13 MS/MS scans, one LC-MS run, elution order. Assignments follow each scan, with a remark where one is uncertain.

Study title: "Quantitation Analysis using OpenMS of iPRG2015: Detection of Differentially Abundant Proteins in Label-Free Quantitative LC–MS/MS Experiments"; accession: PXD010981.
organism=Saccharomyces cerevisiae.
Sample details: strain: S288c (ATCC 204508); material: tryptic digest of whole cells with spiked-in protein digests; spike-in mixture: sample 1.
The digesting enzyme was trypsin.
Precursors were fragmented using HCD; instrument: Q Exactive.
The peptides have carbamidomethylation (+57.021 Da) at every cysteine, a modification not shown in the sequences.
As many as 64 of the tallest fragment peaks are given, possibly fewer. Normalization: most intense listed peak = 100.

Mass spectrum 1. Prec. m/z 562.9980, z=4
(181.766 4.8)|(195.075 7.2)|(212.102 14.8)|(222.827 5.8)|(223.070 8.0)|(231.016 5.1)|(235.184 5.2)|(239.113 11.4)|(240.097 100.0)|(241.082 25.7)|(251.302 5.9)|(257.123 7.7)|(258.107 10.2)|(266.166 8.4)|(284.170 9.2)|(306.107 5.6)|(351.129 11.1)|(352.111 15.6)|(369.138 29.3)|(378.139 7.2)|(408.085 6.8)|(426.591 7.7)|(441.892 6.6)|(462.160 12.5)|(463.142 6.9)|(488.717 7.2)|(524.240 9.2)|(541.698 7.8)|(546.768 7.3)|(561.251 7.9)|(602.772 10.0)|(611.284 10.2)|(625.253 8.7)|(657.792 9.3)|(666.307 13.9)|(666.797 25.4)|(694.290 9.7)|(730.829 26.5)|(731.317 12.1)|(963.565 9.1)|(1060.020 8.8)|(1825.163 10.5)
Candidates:
1. EQEEQQQQEGHNNKEEHK (prob. 0.60)
2. other (prob. 0.40)
Assignments:
(181.766 4.8) (unassigned)|(195.075 7.2) (unassigned)|(212.102 14.8) (unassigned)|(222.827 5.8) (unassigned)|(223.070 8.0) (unassigned)|(231.016 5.1) (unassigned)|(235.184 5.2) (unassigned)|(239.113 11.4) (unassigned)|(240.097 100.0) (b2-H2O)|(241.082 25.7) (b2-NH3)|(251.302 5.9) (unassigned)|(257.123 7.7) (int QQ)|(258.107 10.2) (b2)|(266.166 8.4) (unassigned)|(284.170 9.2) (y2)|(306.107 5.6) (unassigned)|(351.129 11.1) (unassigned)|(352.111 15.6) (unassigned)|(369.138 29.3) (b3-H2O)|(378.139 7.2) (unassigned)|(408.085 6.8) (unassigned)|(426.591 7.7) (unassigned)|(441.892 6.6) (unassigned)|(462.160 12.5) (unassigned)|(463.142 6.9) (unassigned)|(488.717 7.2) (unassigned)|(524.240 9.2) (y4-H2O)|(541.698 7.8) (unassigned)|(546.768 7.3) (y9++)|(561.251 7.9) (unassigned)|(602.772 10.0) (y10-NH3++)|(611.284 10.2) (y10++)|(625.253 8.7) (unassigned)|(657.792 9.3) (unassigned)|(666.307 13.9) (y11-H2O++)|(666.797 25.4) (y11-NH3++)|(694.290 9.7) (unassigned)|(730.829 26.5) (y12-NH3++)|(731.317 12.1) (unassigned)|(963.565 9.1) (unassigned)|(1060.020 8.8) (unassigned)|(1825.163 10.5) (unassigned)

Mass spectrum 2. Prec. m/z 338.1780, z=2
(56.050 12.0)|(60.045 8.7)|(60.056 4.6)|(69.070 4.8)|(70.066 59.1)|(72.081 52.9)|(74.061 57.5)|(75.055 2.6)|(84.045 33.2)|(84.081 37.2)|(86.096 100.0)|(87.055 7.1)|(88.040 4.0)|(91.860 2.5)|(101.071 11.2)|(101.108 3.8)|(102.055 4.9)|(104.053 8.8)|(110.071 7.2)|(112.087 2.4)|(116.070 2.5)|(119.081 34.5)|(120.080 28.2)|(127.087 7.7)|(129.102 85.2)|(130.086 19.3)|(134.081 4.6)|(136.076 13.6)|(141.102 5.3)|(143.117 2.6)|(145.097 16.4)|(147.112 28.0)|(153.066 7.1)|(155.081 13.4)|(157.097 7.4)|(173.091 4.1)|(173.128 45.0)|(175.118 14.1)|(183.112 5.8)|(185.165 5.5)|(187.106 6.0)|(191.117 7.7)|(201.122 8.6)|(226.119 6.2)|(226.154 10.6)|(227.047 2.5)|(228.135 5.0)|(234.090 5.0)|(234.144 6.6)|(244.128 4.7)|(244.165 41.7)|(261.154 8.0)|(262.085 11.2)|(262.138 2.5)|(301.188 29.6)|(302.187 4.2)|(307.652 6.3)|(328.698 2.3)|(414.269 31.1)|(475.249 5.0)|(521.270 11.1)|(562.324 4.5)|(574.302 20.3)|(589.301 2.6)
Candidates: no reliable match

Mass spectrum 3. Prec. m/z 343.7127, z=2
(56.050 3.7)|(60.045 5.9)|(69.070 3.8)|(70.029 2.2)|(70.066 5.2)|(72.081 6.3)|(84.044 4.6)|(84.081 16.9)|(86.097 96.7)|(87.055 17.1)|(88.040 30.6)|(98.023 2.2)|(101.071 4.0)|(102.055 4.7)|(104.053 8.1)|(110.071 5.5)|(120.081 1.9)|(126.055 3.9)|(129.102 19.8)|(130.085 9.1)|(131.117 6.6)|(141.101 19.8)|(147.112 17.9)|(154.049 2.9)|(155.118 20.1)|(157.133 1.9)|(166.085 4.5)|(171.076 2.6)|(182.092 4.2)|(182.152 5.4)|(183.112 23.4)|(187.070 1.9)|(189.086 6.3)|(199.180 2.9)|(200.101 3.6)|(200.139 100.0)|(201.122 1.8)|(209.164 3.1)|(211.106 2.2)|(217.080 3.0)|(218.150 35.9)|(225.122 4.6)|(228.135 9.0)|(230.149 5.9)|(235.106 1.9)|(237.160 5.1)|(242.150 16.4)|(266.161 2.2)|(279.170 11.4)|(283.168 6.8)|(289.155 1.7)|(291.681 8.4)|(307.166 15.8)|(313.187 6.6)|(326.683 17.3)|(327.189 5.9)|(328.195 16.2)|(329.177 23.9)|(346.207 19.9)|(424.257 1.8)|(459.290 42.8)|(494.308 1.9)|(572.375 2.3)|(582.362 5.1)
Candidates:
1. NLIAAGK (prob. 0.35)
2. other (prob. 0.65)
Assignments:
(56.050 3.7) (unassigned)|(60.045 5.9) (unassigned)|(69.070 3.8) (unassigned)|(70.029 2.2) (unassigned)|(70.066 5.2) (unassigned)|(72.081 6.3) (unassigned)|(84.044 4.6) (unassigned)|(84.081 16.9) (imm. K-NH3)|(86.097 96.7) (imm. L/I)|(87.055 17.1) (a1)|(88.040 30.6) (unassigned)|(98.023 2.2) (unassigned)|(101.071 4.0) (unassigned)|(102.055 4.7) (unassigned)|(104.053 8.1) (unassigned)|(110.071 5.5) (unassigned)|(120.081 1.9) (unassigned)|(126.055 3.9) (unassigned)|(129.102 19.8) (y1-H2O)|(130.085 9.1) (y1-NH3)|(131.117 6.6) (unassigned)|(141.101 19.8) (unassigned)|(147.112 17.9) (y1)|(154.049 2.9) (unassigned)|(155.118 20.1) (unassigned)|(157.133 1.9) (unassigned)|(166.085 4.5) (unassigned)|(171.076 2.6) (unassigned)|(182.092 4.2) (unassigned)|(182.152 5.4) (unassigned)|(183.112 23.4) (unassigned)|(187.070 1.9) (unassigned)|(189.086 6.3) (unassigned)|(199.180 2.9) (unassigned)|(200.101 3.6) (int AAG)|(200.139 100.0) (a2)|(201.122 1.8) (unassigned)|(209.164 3.1) (unassigned)|(211.106 2.2) (b2-NH3)|(217.080 3.0) (unassigned)|(218.150 35.9) (unassigned)|(225.122 4.6) (unassigned)|(228.135 9.0) (b2)|(230.149 5.9) (y5++)|(235.106 1.9) (unassigned)|(237.160 5.1) (unassigned)|(242.150 16.4) (unassigned)|(266.161 2.2) (unassigned)|(279.170 11.4) (unassigned)|(283.168 6.8) (unassigned)|(289.155 1.7) (unassigned)|(291.681 8.4) (unassigned)|(307.166 15.8) (unassigned)|(313.187 6.6) (int IAAG)|(326.683 17.3) (unassigned)|(327.189 5.9) (unassigned)|(328.195 16.2) (y4-H2O)|(329.177 23.9) (y4-NH3)|(346.207 19.9) (y4)|(424.257 1.8) (unassigned)|(459.290 42.8) (y5)|(494.308 1.9) (unassigned)|(572.375 2.3) (y6)|(582.362 5.1) (unassigned)

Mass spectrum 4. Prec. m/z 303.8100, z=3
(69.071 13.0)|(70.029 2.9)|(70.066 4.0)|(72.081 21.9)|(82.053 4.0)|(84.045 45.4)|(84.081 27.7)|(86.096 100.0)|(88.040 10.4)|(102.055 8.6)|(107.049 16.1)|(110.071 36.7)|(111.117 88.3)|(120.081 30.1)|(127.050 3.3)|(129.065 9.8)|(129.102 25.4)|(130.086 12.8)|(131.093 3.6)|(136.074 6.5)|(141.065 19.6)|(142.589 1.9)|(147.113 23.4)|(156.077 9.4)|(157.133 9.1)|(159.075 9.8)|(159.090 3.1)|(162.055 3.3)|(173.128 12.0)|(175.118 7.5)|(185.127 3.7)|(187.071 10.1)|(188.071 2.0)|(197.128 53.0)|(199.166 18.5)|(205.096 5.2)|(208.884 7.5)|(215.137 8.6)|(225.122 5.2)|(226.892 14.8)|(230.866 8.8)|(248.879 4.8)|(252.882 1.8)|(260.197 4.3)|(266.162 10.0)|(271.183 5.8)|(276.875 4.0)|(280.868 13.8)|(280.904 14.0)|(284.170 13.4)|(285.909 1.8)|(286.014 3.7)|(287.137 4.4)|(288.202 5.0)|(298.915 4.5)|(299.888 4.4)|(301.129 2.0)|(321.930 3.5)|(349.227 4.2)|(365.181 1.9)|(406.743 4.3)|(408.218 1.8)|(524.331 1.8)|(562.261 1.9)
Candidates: none found

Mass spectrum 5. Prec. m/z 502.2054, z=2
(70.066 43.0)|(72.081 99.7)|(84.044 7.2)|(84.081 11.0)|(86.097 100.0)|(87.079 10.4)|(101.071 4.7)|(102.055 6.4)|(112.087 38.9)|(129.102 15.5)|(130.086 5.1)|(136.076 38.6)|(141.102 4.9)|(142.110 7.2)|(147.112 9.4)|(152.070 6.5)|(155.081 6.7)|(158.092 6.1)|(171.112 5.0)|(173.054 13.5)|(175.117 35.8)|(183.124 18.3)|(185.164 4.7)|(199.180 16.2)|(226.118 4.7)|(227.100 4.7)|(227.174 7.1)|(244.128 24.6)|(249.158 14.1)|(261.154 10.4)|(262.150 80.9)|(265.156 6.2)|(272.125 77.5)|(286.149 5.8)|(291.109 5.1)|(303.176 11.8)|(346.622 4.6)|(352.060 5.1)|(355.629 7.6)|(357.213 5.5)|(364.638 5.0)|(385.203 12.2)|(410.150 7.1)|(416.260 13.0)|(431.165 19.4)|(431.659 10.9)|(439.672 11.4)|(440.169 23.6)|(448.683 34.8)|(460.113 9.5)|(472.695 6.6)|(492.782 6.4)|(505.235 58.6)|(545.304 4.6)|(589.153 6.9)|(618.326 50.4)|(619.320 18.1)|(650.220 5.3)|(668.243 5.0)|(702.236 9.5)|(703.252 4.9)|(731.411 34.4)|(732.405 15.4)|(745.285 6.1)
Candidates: none found

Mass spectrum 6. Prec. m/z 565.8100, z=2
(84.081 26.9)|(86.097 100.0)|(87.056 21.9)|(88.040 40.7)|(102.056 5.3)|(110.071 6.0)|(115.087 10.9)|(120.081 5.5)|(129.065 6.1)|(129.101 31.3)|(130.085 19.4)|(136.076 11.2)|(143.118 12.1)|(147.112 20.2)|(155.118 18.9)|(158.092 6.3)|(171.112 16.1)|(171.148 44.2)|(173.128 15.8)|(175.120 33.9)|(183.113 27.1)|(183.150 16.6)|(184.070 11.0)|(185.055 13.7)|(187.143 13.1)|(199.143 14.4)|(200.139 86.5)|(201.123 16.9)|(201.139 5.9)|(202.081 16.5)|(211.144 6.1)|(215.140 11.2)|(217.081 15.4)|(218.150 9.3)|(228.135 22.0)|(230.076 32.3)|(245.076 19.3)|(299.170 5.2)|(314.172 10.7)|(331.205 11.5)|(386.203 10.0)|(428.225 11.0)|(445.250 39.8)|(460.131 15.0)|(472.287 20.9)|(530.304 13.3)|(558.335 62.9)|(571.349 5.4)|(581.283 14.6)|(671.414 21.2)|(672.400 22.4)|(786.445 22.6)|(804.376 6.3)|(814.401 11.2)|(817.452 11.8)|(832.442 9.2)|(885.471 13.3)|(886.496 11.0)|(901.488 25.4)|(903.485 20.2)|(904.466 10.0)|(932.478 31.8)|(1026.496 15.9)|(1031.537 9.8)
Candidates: no confident match

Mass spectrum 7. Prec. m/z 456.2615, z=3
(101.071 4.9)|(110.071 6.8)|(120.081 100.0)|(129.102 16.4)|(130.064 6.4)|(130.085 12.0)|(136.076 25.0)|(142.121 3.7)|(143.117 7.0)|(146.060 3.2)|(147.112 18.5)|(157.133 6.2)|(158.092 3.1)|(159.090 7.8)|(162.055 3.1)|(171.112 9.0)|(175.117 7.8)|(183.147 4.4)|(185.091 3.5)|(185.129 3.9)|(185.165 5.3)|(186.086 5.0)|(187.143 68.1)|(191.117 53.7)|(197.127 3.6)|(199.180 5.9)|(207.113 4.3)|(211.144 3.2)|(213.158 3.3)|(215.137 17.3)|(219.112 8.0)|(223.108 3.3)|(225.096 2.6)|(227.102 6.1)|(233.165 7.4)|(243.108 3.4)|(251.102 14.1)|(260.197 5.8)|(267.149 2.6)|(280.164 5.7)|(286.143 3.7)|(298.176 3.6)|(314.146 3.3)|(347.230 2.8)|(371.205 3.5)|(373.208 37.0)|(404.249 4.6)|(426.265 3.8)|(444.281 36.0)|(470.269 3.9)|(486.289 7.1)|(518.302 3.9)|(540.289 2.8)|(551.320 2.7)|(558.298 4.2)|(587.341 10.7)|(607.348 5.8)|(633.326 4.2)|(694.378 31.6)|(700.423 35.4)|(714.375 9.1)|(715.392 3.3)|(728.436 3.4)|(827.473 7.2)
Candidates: no reliable match

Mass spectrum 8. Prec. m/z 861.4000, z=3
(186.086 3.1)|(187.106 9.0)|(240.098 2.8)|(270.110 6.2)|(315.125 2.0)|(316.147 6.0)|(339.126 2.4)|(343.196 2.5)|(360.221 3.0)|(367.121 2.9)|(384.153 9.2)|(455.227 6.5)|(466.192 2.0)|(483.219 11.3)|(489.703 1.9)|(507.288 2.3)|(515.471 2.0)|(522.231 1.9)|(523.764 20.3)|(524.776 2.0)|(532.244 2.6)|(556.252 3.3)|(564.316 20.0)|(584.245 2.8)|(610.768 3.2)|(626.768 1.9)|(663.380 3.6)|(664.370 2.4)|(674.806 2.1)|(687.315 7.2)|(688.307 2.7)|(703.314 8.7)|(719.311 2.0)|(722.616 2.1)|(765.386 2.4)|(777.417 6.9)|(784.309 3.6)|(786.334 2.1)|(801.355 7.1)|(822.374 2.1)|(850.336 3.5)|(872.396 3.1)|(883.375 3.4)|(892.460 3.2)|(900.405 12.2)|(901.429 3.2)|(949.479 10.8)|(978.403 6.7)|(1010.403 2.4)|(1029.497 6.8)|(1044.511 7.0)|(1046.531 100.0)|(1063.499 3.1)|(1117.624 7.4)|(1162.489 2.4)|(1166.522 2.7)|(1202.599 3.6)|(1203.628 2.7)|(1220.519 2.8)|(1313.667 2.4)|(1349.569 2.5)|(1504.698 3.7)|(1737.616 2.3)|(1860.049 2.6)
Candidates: unidentified

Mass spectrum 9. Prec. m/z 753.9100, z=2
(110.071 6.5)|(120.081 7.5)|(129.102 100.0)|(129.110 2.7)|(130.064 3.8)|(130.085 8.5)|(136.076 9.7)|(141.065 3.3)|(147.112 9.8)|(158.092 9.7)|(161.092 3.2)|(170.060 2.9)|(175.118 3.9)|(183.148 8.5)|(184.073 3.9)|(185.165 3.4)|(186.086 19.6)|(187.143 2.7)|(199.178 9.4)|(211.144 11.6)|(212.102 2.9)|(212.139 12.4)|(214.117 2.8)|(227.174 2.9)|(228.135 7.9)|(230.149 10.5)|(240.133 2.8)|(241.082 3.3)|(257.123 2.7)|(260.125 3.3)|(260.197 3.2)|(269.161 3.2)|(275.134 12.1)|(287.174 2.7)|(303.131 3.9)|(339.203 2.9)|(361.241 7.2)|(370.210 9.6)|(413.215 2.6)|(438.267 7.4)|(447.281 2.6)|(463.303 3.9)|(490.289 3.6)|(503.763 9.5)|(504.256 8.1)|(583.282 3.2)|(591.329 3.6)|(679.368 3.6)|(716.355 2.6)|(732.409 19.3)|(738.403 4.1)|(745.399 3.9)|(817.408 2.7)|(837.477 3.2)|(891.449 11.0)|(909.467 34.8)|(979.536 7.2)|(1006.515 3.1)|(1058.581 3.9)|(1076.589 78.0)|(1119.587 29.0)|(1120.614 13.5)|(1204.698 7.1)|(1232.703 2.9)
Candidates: not identified

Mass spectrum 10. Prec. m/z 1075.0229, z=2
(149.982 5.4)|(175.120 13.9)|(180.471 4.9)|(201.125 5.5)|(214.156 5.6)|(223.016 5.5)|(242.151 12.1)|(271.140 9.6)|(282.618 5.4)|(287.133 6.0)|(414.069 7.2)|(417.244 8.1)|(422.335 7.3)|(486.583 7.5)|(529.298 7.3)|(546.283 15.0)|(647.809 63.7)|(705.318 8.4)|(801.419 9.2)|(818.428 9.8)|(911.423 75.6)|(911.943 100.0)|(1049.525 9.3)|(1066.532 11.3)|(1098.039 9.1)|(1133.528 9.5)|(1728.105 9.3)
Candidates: none found

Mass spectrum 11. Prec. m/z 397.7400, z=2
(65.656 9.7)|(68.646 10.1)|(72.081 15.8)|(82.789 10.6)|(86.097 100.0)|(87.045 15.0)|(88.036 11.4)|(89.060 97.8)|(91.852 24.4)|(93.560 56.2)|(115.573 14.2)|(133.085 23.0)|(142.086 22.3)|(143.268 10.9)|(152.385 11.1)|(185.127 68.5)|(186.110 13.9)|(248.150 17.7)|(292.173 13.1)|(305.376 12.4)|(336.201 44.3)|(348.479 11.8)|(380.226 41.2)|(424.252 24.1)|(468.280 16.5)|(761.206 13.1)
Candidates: unassigned

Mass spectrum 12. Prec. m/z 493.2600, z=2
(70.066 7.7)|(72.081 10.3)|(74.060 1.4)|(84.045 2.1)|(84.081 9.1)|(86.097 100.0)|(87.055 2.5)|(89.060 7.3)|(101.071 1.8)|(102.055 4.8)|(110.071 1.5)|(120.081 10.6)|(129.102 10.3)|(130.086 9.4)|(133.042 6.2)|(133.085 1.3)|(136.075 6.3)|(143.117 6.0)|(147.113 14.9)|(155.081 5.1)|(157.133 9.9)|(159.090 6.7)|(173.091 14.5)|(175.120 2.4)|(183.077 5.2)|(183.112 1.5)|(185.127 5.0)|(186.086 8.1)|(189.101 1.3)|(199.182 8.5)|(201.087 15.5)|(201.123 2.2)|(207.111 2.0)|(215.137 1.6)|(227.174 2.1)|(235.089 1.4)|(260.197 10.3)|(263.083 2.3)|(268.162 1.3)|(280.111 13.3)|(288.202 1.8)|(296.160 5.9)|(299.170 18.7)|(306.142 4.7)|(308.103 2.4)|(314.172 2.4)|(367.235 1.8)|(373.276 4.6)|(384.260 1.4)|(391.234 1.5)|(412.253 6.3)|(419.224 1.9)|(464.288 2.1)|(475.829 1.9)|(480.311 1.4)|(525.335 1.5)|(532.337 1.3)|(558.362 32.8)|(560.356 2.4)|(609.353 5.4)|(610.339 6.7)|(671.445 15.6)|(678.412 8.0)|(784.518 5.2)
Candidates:
1. CFLTGFIK (prob. 0.40)
2. other (prob. 0.60)
Assignments:
(70.066 7.7) (unassigned)|(72.081 10.3) (unassigned)|(74.060 1.4) (imm. T)|(84.045 2.1) (unassigned)|(84.081 9.1) (imm. K-NH3)|(86.097 100.0) (imm. L/I)|(87.055 2.5) (unassigned)|(89.060 7.3) (unassigned)|(101.071 1.8) (unassigned)|(102.055 4.8) (unassigned)|(110.071 1.5) (unassigned)|(120.081 10.6) (imm. F)|(129.102 10.3) (y1-H2O)|(130.086 9.4) (y1-NH3)|(133.042 6.2) (a1)|(133.085 1.3) (unassigned)|(136.075 6.3) (unassigned)|(143.117 6.0) (unassigned)|(147.113 14.9) (y1)|(155.081 5.1) (unassigned)|(157.133 9.9) (unassigned)|(159.090 6.7) (unassigned)|(173.091 14.5) (unassigned)|(175.120 2.4) (unassigned)|(183.077 5.2) (unassigned)|(183.112 1.5) (unassigned)|(185.127 5.0) (unassigned)|(186.086 8.1) (unassigned)|(189.101 1.3) (unassigned)|(199.182 8.5) (unassigned)|(201.087 15.5) (unassigned)|(201.123 2.2) (unassigned)|(207.111 2.0) (unassigned)|(215.137 1.6) (unassigned)|(227.174 2.1) (unassigned)|(235.089 1.4) (unassigned)|(260.197 10.3) (y2)|(263.083 2.3) (unassigned)|(268.162 1.3) (unassigned)|(280.111 13.3) (a2)|(288.202 1.8) (unassigned)|(296.160 5.9) (unassigned)|(299.170 18.7) (unassigned)|(306.142 4.7) (int TGF)|(308.103 2.4) (b2)|(314.172 2.4) (unassigned)|(367.235 1.8) (unassigned)|(373.276 4.6) (unassigned)|(384.260 1.4) (unassigned)|(391.234 1.5) (unassigned)|(412.253 6.3) (unassigned)|(419.224 1.9) (unassigned)|(464.288 2.1) (y4)|(475.829 1.9) (unassigned)|(480.311 1.4) (unassigned)|(525.335 1.5) (unassigned)|(532.337 1.3) (unassigned)|(558.362 32.8) (unassigned)|(560.356 2.4) (unassigned)|(609.353 5.4) (unassigned)|(610.339 6.7) (unassigned)|(671.445 15.6) (unassigned)|(678.412 8.0) (y6)|(784.518 5.2) (unassigned)

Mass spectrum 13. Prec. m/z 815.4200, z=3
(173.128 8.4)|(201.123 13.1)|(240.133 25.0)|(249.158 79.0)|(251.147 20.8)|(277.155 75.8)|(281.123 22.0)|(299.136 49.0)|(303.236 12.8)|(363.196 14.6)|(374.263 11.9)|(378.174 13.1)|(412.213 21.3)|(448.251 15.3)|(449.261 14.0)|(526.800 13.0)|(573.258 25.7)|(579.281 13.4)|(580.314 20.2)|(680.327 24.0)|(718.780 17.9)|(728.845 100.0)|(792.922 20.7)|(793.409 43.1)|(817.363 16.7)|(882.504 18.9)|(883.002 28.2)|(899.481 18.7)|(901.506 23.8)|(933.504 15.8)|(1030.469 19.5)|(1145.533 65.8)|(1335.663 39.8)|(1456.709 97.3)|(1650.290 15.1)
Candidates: unidentified